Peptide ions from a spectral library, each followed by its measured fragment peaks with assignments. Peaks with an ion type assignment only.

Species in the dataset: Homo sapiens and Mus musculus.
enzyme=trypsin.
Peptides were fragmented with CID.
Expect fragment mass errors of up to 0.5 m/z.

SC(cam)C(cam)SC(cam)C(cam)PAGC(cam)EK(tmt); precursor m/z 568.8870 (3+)
333.28	11 (y3 2+)
361.71	26 (y4 2+)
376.20	23 (y1)
377.28	2 (y1 13C)
408.06	6 (b3)
445.91	100 (y6 2+)
456.62	6 (b7 2+)
492.20	22 (b8 2+)
505.23	25 (y2)
506.19	4 (y2 13C)
520.84	11 (b9 2+)
525.80	86 (y7 2+)
600.92	20 (b10 2+)
605.97	13 (y8 2+)
637.08	4 (b5-H2O)
649.43	11 (y9 2+)
655.05	30 (b5)
665.24	23 (y3)
666.26	3 (y3 13C)
722.20	20 (y4)
723.34	3 (y4 13C)
815.22	44 (b6)
890.33	2 (y6)
983.23	18 (b8)
984.32	8 (b8 13C)
1040.18	6 (b9)
Match probability: 0.99